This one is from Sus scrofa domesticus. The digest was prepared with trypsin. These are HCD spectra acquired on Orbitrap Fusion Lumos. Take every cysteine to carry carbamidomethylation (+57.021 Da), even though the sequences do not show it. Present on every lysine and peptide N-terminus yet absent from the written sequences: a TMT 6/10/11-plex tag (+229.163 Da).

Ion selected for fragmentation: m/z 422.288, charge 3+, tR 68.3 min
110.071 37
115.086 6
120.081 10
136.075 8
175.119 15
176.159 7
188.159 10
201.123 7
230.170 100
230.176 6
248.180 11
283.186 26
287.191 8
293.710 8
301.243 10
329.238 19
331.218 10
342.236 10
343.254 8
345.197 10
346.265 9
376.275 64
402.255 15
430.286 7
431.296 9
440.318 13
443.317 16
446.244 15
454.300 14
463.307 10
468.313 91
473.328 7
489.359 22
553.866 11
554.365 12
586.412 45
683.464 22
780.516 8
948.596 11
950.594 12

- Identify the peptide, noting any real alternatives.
  VRPPPLK (confidence 0.99)

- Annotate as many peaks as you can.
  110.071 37 ?
115.086 6 ?
120.081 10 ?
136.075 8 ?
175.119 15 ?
176.159 7 ?
188.159 10 ?
201.123 7 ?
230.170 100 intact tag
230.176 6 ?
248.180 11 ?
283.186 26 b3-NH3^2
287.191 8 ?
293.710 8 y3^2
301.243 10 a1
329.238 19 b1
331.218 10 b4-H2O^2
342.236 10 y4^2
343.254 8 ?
345.197 10 ?
346.265 9 ?
376.275 64 y1
402.255 15 ?
430.286 7 ?
431.296 9 ?
440.318 13 ?
443.317 16 ?
446.244 15 ?
454.300 14 ?
463.307 10 ?
468.313 91 b2-NH3
473.328 7 ?
489.359 22 y2
553.866 11 ?
554.365 12 ?
586.412 45 y3
683.464 22 y4
780.516 8 y5
948.596 11 ?
950.594 12 ?

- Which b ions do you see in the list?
  b1.

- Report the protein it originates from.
  Protein capicua homolog (CIC, A0A8D1CVM5), residues 2248 to 2254; the same sequence is also encoded elsewhere (other genes: 5).

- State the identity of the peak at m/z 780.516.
  Ion: y5. m/z: 780.516. Corresponds to the last 5 residues (PPPLK), charge 1+.